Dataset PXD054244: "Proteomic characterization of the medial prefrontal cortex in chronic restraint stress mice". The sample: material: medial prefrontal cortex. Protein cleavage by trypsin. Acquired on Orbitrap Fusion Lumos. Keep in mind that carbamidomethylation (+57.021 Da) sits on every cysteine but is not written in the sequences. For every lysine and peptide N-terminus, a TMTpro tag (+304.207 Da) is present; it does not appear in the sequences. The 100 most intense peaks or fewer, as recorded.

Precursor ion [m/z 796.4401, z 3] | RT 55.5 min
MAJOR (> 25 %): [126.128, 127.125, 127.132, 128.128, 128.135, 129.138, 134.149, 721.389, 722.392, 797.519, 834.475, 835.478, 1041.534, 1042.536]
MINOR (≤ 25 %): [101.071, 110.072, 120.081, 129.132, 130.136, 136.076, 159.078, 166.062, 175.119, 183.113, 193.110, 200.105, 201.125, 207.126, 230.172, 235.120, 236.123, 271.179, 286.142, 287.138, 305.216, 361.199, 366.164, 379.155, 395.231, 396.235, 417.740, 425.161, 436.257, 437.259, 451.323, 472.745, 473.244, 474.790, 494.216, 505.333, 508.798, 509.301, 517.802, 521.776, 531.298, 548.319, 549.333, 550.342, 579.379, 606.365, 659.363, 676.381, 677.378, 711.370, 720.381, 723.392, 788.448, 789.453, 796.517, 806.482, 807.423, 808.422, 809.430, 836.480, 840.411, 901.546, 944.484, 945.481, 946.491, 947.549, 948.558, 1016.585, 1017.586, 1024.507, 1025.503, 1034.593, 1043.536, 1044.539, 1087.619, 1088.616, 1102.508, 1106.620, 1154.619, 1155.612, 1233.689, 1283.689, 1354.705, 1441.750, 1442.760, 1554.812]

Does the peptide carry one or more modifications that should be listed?
No, there is none to report.

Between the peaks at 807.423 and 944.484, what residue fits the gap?
The gap is 137.061, which matches histidine (H), residue mass 137.059.

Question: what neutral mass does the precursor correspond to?
Evaluating 3 × (m/z − 1.00728) gives 2386.298 Da.

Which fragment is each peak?
101.07 Imm-Q, 110.07 Imm-H, 126.13 reporter, 127.13 reporter, 127.13 reporter, 128.13 reporter, 128.14 reporter, 129.13 reporter, 129.14 reporter, 130.14 reporter, 134.15 reporter, 136.08 Imm-Y, 159.08 internal-SA, 175.12 y1, 183.11 internal-LS-H2O, 200.11 internal-AQ, 201.13 internal-LS, 207.13 internal-PH-CO, 235.12 internal-PH, 236.12 internal-PH M+1, 271.18 y2-NH3, 286.14 internal-IGD, 287.14 internal-SAQ, 305.22 intact tag, 366.16 internal-PHM, 436.26 b1, 437.26 b1 M+1, 472.75 y7²⁺, 473.24 y7²⁺ M+1, 494.22 internal-PHMQ, 531.30 y4-NH3, 548.32 y4, 606.37 b3, 676.38 y5, 721.39 b4, 722.39 b4 M+1, 723.39 b4 M+2, 806.48 a5, 807.42 y6, 808.42 y6 M+1, 809.43 y6 M+2, 834.48 b5, 835.48 b5 M+1, 836.48 b5 M+2, 944.48 y7, 945.48 y7 M+1, 946.49 y7 M+2, 947.55 b6, 948.56 b6 M+1, 1016.59 b7-H2O, 1017.59 b7-H2O M+1, 1024.51 y8-NH3, 1025.50 y8-NH3 M+1, 1034.59 b7, 1041.53 y8, 1042.54 y8 M+1, 1043.54 y8 M+2, 1044.54 y8 M+3, 1087.62 b8-H2O, 1088.62 b8-H2O M+1, 1154.62 y9, 1233.69 b9

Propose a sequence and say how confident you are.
{"MIGDILSAQLPHMQPYIR": "99%"}

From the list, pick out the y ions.
y1, y4, y5, y6, y7, y8 and y9.